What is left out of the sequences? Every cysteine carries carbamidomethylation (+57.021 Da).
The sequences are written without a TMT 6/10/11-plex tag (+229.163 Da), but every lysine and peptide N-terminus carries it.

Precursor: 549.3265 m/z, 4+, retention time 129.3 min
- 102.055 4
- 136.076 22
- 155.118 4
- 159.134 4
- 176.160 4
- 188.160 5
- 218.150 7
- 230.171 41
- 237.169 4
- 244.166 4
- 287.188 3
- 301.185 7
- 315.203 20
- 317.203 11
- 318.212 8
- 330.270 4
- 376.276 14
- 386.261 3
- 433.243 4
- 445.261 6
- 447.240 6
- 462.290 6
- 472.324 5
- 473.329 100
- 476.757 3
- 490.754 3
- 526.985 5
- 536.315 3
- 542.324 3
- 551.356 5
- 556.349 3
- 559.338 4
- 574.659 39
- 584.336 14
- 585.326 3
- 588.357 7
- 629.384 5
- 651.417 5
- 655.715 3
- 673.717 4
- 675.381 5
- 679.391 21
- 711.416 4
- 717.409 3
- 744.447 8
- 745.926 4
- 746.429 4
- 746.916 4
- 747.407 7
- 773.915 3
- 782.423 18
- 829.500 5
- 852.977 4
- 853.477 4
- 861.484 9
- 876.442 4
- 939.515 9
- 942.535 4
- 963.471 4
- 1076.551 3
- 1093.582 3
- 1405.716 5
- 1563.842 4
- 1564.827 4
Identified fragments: {"y1": 376.276, "y2": 473.329, "y2²⁺": 237.169, "y3": 588.357, "y5": 744.447, "y6²⁺": 551.356, "y8²⁺": 651.417, "b1": 317.203, "b2": 445.261, "b3²⁺": 301.185, "b5²⁺": 447.240, "b6²⁺": 490.754, "b7": 1093.582, "b10³⁺": 536.315, "b11²⁺": 861.484, "b11³⁺": 574.659, "b3-NH3": 584.336, "b4-NH3": 747.407, "b5-NH3": 876.442, "b6-NH3": 963.471, "b7-NH3": 1076.551, "b8-NH3²⁺": 717.409, "b9-NH3²⁺": 745.926, "b11-NH3²⁺": 852.977, "internal-KGVD": 629.384, "imm(E)": 102.055, "imm(Y)": 136.076, "intact tag": 230.171, "b9-NH3²⁺ M+1": 746.429, "b11-NH3²⁺ M+1": 853.477}
Putative peptide: SQRYESLKGVDPK (confidence 0.99)
Molecular formula: C89[13C]12H167N22[15N]3O28 | Precursor mass error: +2.0 ppm | Explained intensity: 65%

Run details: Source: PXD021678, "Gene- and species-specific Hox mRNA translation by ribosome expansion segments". Sample organism: Mus musculus. Enzymatic digestion was performed using trypsin. Setup: LTQ Orbitrap Elite, HCD.